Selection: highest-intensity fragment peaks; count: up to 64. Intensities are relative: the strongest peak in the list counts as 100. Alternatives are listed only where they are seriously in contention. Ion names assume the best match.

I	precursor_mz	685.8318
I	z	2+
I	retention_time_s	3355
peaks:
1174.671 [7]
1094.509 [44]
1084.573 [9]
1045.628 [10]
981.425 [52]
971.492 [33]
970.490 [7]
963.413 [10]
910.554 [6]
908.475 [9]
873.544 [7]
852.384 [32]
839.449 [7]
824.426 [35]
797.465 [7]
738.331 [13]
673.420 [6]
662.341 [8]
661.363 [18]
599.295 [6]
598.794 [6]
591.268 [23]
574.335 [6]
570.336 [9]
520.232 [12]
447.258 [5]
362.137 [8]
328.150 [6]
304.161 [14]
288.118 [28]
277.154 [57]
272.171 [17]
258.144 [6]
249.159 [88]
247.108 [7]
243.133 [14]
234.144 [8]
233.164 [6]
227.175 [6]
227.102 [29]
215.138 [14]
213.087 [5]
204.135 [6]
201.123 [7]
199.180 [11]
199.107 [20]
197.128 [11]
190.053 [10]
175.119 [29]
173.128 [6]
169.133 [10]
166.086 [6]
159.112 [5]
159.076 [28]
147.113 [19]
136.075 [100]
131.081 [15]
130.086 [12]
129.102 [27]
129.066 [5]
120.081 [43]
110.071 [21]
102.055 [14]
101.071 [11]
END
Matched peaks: immonium E 102.055, immonium F 120.081, internal AS-CO 131.081, immonium Y 136.075, internal AS 159.076, y1 175.119, internal LI-CO 199.180, internal IE-CO 215.138, internal LI 227.175, internal IE 243.133, a2 249.159, b2 277.154, internal ASE 288.118, y2 304.161, y4 520.232, y5 591.268, y7 852.384, y8-H2O 963.413, y8 981.425, y9 1094.509
Proposed sequence: YLIENFASEER - 99%
PTMs: none | Formula: C61H91N15O21 | Explained intensity: 57% | Bonds covered: 7 of 10 | Order not shown by the fragments: Y1-L2, N5-F6, S8-E9

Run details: organism=Drosophila melanogaster. Enzyme used for proteolysis: trypsin. Fragmentation was carried out by HCD, with Q Exactive as the instrument.